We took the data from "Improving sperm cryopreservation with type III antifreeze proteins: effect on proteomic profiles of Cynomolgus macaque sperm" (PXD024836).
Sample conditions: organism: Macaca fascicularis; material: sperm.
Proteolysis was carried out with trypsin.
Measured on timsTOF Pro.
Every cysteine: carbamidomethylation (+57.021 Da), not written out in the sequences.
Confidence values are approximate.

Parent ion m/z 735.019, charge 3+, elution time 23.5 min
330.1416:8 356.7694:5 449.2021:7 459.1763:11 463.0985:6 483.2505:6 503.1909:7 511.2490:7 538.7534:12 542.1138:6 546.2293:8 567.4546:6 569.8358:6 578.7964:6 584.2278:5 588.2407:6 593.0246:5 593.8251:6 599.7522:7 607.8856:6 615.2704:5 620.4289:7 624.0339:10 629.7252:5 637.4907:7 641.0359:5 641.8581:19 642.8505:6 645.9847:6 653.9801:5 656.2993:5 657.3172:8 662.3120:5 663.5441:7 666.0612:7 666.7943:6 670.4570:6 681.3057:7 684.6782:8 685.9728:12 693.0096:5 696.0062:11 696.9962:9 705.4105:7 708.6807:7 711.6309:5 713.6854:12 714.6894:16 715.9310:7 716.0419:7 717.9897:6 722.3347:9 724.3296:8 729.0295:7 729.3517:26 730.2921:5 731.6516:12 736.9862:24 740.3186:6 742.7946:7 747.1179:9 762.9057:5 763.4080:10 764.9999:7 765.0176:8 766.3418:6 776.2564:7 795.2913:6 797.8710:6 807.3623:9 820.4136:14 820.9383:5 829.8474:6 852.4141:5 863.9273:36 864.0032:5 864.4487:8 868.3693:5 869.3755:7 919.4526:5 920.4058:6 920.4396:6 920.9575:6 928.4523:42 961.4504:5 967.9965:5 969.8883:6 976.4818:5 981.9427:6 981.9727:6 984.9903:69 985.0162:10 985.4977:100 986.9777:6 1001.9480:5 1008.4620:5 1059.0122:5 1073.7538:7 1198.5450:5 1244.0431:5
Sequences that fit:
* SM(+15.99)LESDNQRPQEVQGDLLK (highly likely)
Modifications: oxidation on M2
Chemical formula: C90H151N27O35S
Intensity explained: 36%
Bonds covered: 6 of 18
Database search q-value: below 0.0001
Observed mass: 2202.035 Da
Residues the ladder does not order: S1-M2, N7-Q8, R9-K19
Labelled peaks:
- 641.8581: y11++
- 762.9057: y13++
- 820.4136: y14++
- 863.9273: y15++
- 928.4523: y16++
- 984.9903: y17++
- 919.4526: y16-H2O++
- 976.4818: y17-NH3++
- 330.1416: b3-H2O
- 776.2564: b7-NH3
- 713.6854: p-CH4SO+++
- 729.3517: p-NH3+++
- 985.4977: y17++ isotope